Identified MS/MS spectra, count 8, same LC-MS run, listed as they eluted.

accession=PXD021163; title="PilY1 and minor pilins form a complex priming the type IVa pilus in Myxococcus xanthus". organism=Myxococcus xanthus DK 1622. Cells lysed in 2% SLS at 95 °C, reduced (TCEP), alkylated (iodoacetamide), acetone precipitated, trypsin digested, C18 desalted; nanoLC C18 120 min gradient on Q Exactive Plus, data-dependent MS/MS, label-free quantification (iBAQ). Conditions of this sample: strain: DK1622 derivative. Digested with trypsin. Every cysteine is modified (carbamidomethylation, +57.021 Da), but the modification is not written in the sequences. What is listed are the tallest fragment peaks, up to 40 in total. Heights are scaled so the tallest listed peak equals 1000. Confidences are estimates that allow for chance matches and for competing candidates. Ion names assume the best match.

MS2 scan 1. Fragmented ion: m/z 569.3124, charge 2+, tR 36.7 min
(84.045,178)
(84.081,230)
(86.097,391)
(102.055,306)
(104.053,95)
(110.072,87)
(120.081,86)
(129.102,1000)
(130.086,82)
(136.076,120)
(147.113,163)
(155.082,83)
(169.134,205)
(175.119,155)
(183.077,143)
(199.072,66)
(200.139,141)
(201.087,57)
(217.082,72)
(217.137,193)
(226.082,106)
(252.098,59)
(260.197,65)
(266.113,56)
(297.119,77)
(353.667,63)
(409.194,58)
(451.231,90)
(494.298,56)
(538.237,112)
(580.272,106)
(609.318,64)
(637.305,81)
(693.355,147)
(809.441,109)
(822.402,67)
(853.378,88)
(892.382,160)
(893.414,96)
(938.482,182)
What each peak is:
- E-H2O immonium, 84.045
- K-NH3 immonium, 84.081
- L/I immonium, 86.097
- E immonium, 102.055
- y1-H2O, 129.102
- y1-NH3, 130.086
- Y immonium, 136.076
- y1, 147.113
- b2, 200.139
- y2, 260.197
- y4, 494.298
- y5, 609.318
- y7, 809.441
- y8, 938.482
Peptide call: AKESLDAYLK
Conf.: 0.99
Calculated mass: 1136.6077 Da
Precursor error: +2.2 ppm
Protein: Carbamoyl phosphate synthase small chain (carA, Q1D6L7)
Apparently also in the isolation window: ENAELEFER (2+, m/z 568.76): y1 175.119, y3 451.231, y4 580.272, y5 693.355, y6 822.402

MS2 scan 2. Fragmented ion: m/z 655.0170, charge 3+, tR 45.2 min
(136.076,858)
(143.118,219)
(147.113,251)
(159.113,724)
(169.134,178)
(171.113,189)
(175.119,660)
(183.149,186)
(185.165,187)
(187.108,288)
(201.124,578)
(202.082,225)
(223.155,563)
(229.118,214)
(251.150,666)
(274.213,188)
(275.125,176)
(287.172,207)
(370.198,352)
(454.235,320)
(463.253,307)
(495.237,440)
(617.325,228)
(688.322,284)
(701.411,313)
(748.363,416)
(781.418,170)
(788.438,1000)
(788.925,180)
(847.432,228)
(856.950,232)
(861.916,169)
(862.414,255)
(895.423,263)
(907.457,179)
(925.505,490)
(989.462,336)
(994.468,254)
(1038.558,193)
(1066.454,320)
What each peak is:
- y1, 175.119
- a2, 223.155
- b2, 251.150
- b3-H2O, 370.198
- b8-H2O^2, 454.235
- y8^2, 463.253
- y6, 701.411
- y7, 788.438
- y15^2, 856.950
- b8-H2O, 907.457
- y8, 925.505
- b9, 1038.558
Peptide call: HLHHADITIHSGAWVLR
Conf.: 0.90
Calculated mass: 1962.0336 Da
Precursor error: -2.3 ppm
Protein: Ribosome hibernation promoting factor (yfiA, Q1DDE8)

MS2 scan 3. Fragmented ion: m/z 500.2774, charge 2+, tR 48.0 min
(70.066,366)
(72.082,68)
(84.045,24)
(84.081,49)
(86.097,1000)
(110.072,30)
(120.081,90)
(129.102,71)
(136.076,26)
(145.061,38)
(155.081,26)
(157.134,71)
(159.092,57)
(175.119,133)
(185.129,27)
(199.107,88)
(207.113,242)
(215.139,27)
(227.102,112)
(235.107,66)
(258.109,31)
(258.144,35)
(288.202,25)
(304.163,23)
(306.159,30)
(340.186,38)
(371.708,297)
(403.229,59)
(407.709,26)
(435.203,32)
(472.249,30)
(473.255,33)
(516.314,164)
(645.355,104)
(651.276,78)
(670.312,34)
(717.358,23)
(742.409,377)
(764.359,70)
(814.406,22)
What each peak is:
- P immonium, 70.066
- V immonium, 72.082
- E-H2O immonium, 84.045
- L/I immonium, 86.097
- b2, 145.061
- y1, 175.119
- int(PE-CO), 199.107
- int(PE), 227.102
- b3, 258.144
- y2, 304.163
- int(LPE), 340.186
- y6^2, 371.708
- y3, 403.229
- y4, 516.314
- y5, 645.355
- y6, 742.409
Peptide call: SGLPELVER
Conf.: 0.99
Calculated mass: 998.5397 Da
Precursor error: +0.6 ppm
Protein: Conserved domain protein (MXAN_0751, Q1DEA6)

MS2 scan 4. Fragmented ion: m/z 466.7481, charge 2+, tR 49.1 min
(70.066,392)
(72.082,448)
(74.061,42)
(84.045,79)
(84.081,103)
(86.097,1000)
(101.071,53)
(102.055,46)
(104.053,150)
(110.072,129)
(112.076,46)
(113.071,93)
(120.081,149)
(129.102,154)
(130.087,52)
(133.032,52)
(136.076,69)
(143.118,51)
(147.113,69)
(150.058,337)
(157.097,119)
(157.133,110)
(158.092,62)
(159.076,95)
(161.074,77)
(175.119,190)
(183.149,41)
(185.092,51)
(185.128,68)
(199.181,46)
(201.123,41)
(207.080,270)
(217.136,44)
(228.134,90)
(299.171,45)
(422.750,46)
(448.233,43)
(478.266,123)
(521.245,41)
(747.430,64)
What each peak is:
- V immonium, 72.082
- T immonium, 74.061
- Q-NH3 immonium, 84.045
- L/I immonium, 86.097
- Q immonium, 101.071
- M immonium, 104.053
- y1, 150.058
- int(AL-CO), 157.133
- int(AL), 185.128
- y2, 207.080
- b2, 228.134
- b3, 299.171
Peptide call: VQAAATALGM
Conf.: 0.90
Calculated mass: 931.4797 Da
Precursor error: +2.1 ppm
Protein: N5-carboxyaminoimidazole ribonucleotide synthase (purK, Q1D9C0)

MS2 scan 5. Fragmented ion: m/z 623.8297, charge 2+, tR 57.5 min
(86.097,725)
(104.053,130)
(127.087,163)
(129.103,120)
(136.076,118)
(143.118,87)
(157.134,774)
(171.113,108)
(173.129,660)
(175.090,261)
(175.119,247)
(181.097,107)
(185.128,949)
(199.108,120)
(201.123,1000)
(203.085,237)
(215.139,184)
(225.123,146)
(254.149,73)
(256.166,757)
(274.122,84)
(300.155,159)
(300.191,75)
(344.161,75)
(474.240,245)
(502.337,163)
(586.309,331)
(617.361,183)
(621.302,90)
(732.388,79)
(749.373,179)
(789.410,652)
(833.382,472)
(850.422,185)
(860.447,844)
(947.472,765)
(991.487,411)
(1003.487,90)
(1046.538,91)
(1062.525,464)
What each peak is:
- L/I immonium, 86.097
- M immonium, 104.053
- a2, 157.134
- int(AM-CO), 175.090
- y1, 175.119
- b2, 185.128
- int(AM), 203.085
- int(LT), 215.139
- b3, 256.166
- int(AMA), 274.122
- y4, 502.337
- y5, 617.361
- y6, 732.388
- y7, 789.410
- y8, 860.447
- y9, 991.487
- y10, 1062.525
Peptide call: ALAMAGDDLTLR
Conf.: 0.99
Calculated mass: 1245.6387 Da
Precursor error: +4.9 ppm
Protein: Lipoprotein (MXAN_1162, Q1DD51)
Apparently also in the isolation window: ELGLPDEMVSR (2+, m/z 623.31): b3 300.155, y5 621.302, y7 833.382, y9 1003.487

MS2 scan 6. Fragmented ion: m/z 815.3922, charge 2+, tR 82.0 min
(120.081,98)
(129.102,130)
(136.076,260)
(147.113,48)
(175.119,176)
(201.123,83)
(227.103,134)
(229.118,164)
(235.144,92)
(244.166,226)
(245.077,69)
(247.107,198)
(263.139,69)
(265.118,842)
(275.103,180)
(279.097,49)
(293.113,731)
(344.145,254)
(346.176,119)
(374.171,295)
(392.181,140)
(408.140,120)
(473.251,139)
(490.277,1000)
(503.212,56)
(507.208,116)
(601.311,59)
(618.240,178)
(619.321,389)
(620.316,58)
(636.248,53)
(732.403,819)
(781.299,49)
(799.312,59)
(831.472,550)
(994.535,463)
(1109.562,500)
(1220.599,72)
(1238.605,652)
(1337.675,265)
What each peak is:
- F immonium, 120.081
- Y immonium, 136.076
- y1, 175.119
- int(VE-CO), 201.123
- int(EP), 227.103
- int(VE), 229.118
- int(YV-CO), 235.144
- int(ED), 245.077
- int(YV), 263.139
- a2, 265.118
- b2-H2O, 275.103
- int(DY), 279.097
- b2, 293.113
- int(VED), 344.145
- b3-H2O, 374.171
- b3, 392.181
- int(EDY), 408.140
- y4-NH3, 473.251
- y4, 490.277
- b4-H2O, 503.212
- int(YVED), 507.208
- y5-H2O, 601.311
- b5-H2O, 618.240
- y5, 619.321
- b5, 636.248
- y6, 732.403
- b6-H2O, 781.299
- b6, 799.312
- y7, 831.472
- y8, 994.535
- y9, 1109.562
- y10-H2O, 1220.599
- y10, 1238.605
- y11, 1337.675
Peptide call: EYVEDYVLEPFAR
Conf.: 0.99
Calculated mass: 1628.7722 Da
Precursor error: -1.5 ppm
Protein: Peptidase, M14 family (MXAN_0964, Q1DDP8)

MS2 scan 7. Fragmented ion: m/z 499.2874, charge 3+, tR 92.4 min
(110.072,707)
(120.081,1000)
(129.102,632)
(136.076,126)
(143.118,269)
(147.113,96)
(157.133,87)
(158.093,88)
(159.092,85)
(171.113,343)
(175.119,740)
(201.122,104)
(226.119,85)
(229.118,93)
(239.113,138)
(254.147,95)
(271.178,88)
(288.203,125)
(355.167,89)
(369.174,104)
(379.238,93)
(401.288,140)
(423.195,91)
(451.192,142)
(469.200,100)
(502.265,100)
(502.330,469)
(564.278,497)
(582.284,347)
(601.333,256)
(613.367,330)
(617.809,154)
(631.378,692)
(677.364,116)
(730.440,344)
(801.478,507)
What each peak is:
- int(AV-CO), 143.118
- y1-NH3, 158.093
- int(AV), 171.113
- y1, 175.119
- int(VE-CO), 201.122
- int(PQ), 226.119
- int(VE), 229.118
- y2-NH3, 271.178
- y2, 288.203
- b3, 355.167
- y3, 401.288
- b4-H2O, 451.192
- b4, 469.200
- y4, 502.330
- b5-H2O, 564.278
- b5, 582.284
- y5-H2O, 613.367
- y5, 631.378
- b6-H2O, 677.364
- y6, 730.440
- y7, 801.478
Peptide call: EPQNLLAVETLLR
Conf.: 0.99
Calculated mass: 1494.8406 Da
Precursor error: -0.1 ppm
Protein: Adventurous gliding motility protein AgmK (agmK, Q1D2V1)

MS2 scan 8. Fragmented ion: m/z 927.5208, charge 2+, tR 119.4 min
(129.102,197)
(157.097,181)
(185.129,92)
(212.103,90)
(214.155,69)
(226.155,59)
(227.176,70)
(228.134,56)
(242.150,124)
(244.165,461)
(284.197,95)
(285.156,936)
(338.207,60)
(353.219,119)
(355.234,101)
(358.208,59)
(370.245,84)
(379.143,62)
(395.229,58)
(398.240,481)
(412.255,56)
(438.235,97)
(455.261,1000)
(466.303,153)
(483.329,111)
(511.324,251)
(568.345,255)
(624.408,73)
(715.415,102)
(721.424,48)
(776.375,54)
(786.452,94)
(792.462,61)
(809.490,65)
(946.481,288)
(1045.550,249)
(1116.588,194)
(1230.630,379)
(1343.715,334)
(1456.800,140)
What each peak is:
- a2, 129.102
- b2, 157.097
- int(PN), 212.103
- int(QL-CO), 214.155
- y2-H2O, 226.155
- int(LL), 227.176
- int(VQ), 228.134
- int(QL), 242.150
- y2, 244.165
- b3, 285.156
- int(QLL), 355.234
- y3, 358.208
- a4, 370.245
- int(CAF), 379.143
- b4, 398.240
- int(LLNA), 412.255
- y4-NH3, 438.235
- y4, 455.261
- a5, 483.329
- b5, 511.324
- y5, 568.345
- b6, 624.408
- y6, 715.415
- b7-NH3, 721.424
- y7, 786.452
- b8-NH3, 792.462
- b8, 809.490
- y8, 946.481
- y9, 1045.550
- y10, 1116.588
- y11, 1230.630
- y12, 1343.715
- y13, 1456.800
Peptide call: GVQLLLNAVCAFLPNPK
Conf.: 0.99
Calculated mass: 1853.0233 Da
Precursor error: +2.0 ppm
Protein: Elongation factor G 1 (fusA1, Q1D9P5)